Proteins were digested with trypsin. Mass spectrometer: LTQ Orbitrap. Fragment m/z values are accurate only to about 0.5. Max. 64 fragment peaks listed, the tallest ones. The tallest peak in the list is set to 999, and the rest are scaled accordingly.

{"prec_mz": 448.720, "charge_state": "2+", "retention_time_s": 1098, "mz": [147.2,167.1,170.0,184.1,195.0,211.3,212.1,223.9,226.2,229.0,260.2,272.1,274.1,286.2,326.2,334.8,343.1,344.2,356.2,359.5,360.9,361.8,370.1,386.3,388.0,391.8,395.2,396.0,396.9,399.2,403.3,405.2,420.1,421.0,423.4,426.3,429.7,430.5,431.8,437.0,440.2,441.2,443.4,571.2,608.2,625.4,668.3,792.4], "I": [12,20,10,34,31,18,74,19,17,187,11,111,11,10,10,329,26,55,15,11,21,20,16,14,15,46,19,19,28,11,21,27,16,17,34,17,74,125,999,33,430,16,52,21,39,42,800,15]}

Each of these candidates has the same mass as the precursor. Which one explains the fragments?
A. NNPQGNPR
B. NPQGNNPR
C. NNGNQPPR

The peptide is NNPQGNPR (A). Matched b and y ions by option: 11 for A, 7 for B and 7 for C.

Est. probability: 0.99
Ions assigned: 212.1 -> b2-NH3+, 229.0 -> b2+, 272.1 -> y2+, 334.8 -> y6++, 391.8 -> y7++, 437.0 -> b4-NH3+, 443.4 -> y4+, 571.2 -> y5+, 608.2 -> b6-NH3+, 625.4 -> b6+, 668.3 -> y6+